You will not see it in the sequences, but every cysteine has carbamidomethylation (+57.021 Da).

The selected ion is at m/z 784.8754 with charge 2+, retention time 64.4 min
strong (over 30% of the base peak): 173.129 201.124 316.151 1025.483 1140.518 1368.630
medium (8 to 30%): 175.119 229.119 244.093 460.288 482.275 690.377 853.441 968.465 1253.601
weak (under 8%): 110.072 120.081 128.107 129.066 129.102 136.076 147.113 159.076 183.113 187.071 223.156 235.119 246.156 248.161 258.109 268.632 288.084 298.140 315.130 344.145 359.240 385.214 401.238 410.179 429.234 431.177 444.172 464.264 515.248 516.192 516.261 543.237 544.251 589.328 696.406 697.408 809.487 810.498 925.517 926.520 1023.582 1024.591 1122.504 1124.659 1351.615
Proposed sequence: SIDIDGDYTETLAR
Chance of being right: 99%
PTMs: none; Elemental formula: C66H105N17O27; Calculated mass: 1567.7366 Da; Intensity explained: 81%; Taxon: Paracoccus denitrificans; Precursor neutral mass: 1567.736 Da
Peaks accounted for:
136.076  immonium Y
173.129  a2+
175.119  y1+
183.113  b2-H2O+
201.124  b2+
229.119  int(ID)
246.156  y2+
288.084  int(DGD)
298.140  b3-H2O+
316.151  b3+
344.145  int(DID)
359.240  y3+
401.238  a4+
429.234  b4+
460.288  y4+
589.328  y5+
690.377  y6+
853.441  y7+
968.465  y8+
1025.483  y9+
1122.504  y10-H2O+
1140.518  y10+
1253.601  y11+
1368.630  y12+
Looks chimeric with: DAGAEVVDITLPHTK [z=2] - y1+ 147.113, b2+ 187.071, b3+ 244.093, y2+ 248.161, b4+ 315.130, b5+ 444.172, y4+ 482.275, b6+ 543.237, y6+ 696.406, y7+ 809.487, y9+ 1023.582

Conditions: The sample derives from Paracoccus denitrificans PD1222. The digesting enzyme was trypsin. MS instrument: Q Exactive.